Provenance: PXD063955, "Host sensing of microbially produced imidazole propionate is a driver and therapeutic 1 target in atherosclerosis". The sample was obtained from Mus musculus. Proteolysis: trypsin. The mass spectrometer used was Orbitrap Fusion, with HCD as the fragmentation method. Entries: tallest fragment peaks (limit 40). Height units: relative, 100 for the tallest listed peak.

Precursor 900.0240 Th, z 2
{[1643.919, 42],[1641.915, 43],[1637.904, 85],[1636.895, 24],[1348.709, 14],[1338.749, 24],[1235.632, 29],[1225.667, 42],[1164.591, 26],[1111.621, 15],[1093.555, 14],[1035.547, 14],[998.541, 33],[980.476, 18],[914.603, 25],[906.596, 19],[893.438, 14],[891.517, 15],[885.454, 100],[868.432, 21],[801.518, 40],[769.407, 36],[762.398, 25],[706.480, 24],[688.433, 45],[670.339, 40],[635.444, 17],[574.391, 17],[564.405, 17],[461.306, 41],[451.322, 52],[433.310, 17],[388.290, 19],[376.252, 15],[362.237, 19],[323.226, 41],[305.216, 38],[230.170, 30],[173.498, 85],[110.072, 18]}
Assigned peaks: 451.32 (y1 +K(tmtpro)) | 564.41 (y2 +L) | 635.44 (y3 +A) | 706.48 (y4 +A) | 906.60 (y6 +SL) | 376.25 (b1 +(tmtpro)-A) | 762.40 (b4 +EQE) | 893.44 (b5 +M) | 980.48 (b6 +S) | 1093.56 (b7 +L) | 1164.59 (b8 +A) | 1235.63 (b9 +A) | 1348.71 (b10 +L) | 433.31 (y1-18) | 305.22 (cleaved tag)
Best candidate: (tmtpro)-AEQEMSLAALK(tmtpro)
How sure: 0.90
Could also be: none found
PTMs: a TMTpro tag on the N-terminus and a TMTpro tag on K11
Theoretical neutral mass: 1798.0156 Da
Share of listed intensity explained: 27%
Backbone bonds with an ion: 8 of 10
Protein's organism: Mus musculus
Observed mass: 1798.033 Da
Order not shown by the fragments: E2-E4
Probably mixed in: (tmtpro)-GVINIIPGSGGVAGQR (2+), giving 461.31 (b2) | 574.39 (b3) | 688.43 (b4) | 801.52 (b5) | 885.45 (y10) | 914.60 (b6) | 998.54 (y11) | 1111.62 (y12) | 1225.67 (y13) | 1338.75 (y14)